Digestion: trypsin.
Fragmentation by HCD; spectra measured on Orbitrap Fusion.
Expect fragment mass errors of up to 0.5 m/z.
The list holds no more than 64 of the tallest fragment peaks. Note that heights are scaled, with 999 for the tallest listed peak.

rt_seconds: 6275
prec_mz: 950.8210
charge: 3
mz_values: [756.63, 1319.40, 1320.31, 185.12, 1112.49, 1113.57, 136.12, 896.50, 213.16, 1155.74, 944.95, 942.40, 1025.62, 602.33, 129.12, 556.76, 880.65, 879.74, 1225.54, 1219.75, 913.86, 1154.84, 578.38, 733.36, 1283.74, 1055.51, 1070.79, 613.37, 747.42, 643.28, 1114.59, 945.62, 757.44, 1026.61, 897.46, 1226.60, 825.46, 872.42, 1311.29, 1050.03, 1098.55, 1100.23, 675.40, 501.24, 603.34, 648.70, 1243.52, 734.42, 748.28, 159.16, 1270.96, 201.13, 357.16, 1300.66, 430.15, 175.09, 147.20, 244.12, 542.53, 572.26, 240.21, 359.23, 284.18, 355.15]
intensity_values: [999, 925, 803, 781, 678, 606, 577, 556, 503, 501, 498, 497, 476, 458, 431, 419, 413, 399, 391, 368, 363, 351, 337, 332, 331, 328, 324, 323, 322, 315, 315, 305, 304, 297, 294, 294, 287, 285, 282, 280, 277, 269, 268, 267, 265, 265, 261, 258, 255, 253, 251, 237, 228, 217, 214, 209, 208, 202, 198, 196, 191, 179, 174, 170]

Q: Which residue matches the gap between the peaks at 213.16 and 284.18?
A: The difference is 71.02, which corresponds to alanine (A), residue mass 71.04.

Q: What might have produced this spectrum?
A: {"IVAECNAVRQALQDLLSEYM[Oxidation]NNVLK": 0.99}

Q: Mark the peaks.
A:
147.20	y1
359.23	y3
1219.75	y21++
213.16	b2
284.18	b3
1155.74	b11
578.38	b11++
756.63	b14++
129.12	y1-H2O
1050.03	b19-H2O++
185.12	a2
944.95	precursor-H2O+++
136.12	Imm-Y

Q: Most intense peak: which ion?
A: Assignment for m/z 756.63: b14++, i.e. the first 14 residues (IVAECNAVRQALQD), charge 2+.

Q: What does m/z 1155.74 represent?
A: m/z 1155.74, ion b11, the first 11 residues (IVAECNAVRQA), charge 1+.

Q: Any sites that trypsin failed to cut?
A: 1 missed: after R9.

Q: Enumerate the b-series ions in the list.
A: b2, b3, b11 and b14.